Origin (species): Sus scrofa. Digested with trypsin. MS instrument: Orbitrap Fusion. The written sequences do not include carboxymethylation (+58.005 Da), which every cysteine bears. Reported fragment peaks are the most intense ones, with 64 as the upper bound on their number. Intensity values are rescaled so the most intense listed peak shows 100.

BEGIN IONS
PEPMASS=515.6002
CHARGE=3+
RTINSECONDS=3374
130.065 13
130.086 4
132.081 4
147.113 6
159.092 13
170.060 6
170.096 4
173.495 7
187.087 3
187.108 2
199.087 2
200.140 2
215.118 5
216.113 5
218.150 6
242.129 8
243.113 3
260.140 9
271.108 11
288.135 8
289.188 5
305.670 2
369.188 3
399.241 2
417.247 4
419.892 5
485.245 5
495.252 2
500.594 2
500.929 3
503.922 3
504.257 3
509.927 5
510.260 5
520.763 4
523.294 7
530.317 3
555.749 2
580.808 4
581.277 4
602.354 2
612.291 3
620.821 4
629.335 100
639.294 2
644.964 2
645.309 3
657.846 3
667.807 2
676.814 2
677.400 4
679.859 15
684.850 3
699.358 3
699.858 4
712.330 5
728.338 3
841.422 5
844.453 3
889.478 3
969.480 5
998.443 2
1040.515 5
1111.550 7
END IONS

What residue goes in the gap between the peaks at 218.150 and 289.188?
A difference of 71.038 is observed; it matches alanine (A), residue mass 71.037.

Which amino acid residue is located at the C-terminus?
Residue: lysine (K).

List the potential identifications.
WTPDRPDFIQAAK - 99%

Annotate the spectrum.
[(130.086, "y_1-NH3"), (147.113, "y_1"), (159.092, "W immonium"), (200.140, "y_2-H2O"), (218.150, "y_2"), (260.140, "a_2"), (288.135, "b_2"), (289.188, "y_3"), (369.188, "PDR internal"), (417.247, "y_4"), (419.892, "y_11(3+)"), (509.927, "prec-NH3(3+)"), (510.260, "prec-NH3(3+)+i"), (523.294, "y_9(2+)"), (580.808, "y_10(2+)"), (620.821, "y_11-NH3(2+)"), (629.335, "y_11(2+)"), (639.294, "b_5-NH3"), (677.400, "y_6"), (679.859, "y_12(2+)"), (728.338, "PDRPDF internal"), (889.478, "y_8"), (998.443, "b_8-NH3")]